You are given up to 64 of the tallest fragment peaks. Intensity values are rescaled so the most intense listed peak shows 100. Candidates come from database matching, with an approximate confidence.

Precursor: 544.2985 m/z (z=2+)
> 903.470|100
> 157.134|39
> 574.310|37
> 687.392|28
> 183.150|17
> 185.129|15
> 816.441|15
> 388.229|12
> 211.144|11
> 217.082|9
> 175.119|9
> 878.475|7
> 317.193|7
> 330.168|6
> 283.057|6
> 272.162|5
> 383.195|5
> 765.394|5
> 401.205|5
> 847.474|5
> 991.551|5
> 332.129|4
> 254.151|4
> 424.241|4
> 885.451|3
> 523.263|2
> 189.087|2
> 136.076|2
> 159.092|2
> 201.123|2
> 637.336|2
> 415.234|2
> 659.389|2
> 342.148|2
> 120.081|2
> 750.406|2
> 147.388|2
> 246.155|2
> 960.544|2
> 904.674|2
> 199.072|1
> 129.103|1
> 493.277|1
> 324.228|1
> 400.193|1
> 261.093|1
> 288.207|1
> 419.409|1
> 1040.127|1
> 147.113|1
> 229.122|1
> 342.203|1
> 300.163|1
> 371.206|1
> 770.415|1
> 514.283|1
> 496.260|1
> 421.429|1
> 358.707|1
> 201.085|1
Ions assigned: 175.119 y1 +R; 246.155 y2 +A; 317.193 y3 +A; 388.229 y4 +A; 574.310 y5 +W; 687.392 y6 +L; 816.441 y7 +E; 903.470 y8 +S; 185.129 b2 +AI; 272.162 b3 +S; 401.205 b4 +E; 514.283 b5 +L; 300.163 y3-NH3; 371.206 y4-NH3; 885.451 y8-H2O; 254.151 b3-H2O; 383.195 b4-H2O; 157.134 a2; 189.087 int SE-CO; 199.072 int SE-H2O; 201.123 int IS; 217.082 int SE; 330.168 int ISE; 159.092 imm. W
Interpretation: AISELWAAAR
Assignment confidence: near certain
Formula: C49H78N14O14
Calculated mass: 1086.5822 Da
Error: +0.2 ppm
Intensity explained: 75%
Bonds covered: 8 of 9
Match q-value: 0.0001
Protein: ARF GTPase-activating protein GIT2 (LOC113504452, A0A7E5WQB4)
Organism: Trichoplusia ni
Precursor neutral mass: 1086.582 Da

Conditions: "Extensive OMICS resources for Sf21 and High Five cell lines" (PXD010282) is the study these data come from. Species in the dataset: Spodoptera frugiperda and Trichoplusia ni. Proteins were proteolysed with trypsin. The software merged each recognised isotope cluster into one peak at charge 1.